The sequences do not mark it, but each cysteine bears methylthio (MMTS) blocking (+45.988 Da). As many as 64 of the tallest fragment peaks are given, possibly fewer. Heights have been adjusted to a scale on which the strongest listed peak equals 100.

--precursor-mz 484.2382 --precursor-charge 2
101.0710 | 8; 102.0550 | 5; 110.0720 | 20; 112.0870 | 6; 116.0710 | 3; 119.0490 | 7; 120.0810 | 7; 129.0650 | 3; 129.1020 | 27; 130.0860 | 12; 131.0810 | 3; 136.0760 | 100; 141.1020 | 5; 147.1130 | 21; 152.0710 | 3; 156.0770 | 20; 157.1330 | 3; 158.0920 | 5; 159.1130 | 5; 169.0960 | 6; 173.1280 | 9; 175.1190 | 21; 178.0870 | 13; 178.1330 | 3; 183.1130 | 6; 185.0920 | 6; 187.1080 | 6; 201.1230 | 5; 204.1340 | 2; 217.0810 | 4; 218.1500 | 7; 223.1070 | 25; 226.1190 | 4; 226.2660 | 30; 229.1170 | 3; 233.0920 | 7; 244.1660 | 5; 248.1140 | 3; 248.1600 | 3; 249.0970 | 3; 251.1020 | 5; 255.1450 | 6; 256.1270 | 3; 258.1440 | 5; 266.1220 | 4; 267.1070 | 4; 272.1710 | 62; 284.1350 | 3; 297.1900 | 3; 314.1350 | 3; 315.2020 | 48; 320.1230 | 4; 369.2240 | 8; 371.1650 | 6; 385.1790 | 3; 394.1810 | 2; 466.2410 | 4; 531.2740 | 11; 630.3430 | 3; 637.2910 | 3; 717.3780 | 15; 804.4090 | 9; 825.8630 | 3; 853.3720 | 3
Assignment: YSSVSEPAK (firm, 99%)
Molecular formula: C42H66N10O16; Error: -4.1 ppm; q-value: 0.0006; Species: Homo sapiens; Precursor neutral mass: 966.462 Da
Annotation: [(147.1130, "y1"), (218.1500, "y2"), (315.2020, "y3"), (531.2740, "y5"), (630.3430, "y6"), (717.3780, "y7"), (804.4090, "y8"), (251.1020, "b2"), (129.1020, "y1-H2O"), (130.0860, "y1-NH3"), (201.1230, "y2-NH3"), (297.1900, "y3-H2O"), (233.0920, "b2-H2O"), (320.1230, "b3-H2O"), (223.1070, "a2"), (141.1020, "internal PA-CO"), (159.1130, "internal SV-CO"), (169.0960, "internal PA"), (187.1080, "internal SV"), (217.0810, "internal SE"), (314.1350, "internal SEP"), (102.0550, "imm. E"), (136.0760, "imm. Y")]

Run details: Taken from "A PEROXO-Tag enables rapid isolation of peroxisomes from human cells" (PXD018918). The material is from Homo sapiens. Conditions of this sample: strain: HEK293T; material: whole-cell lysate; extract: none (whole-cell digest); pool: Control-PEROXO and HA-PEROXO cells combined, high pH fractionated. Digested with trypsin. The instrument in this experiment was Q Exactive HF-X.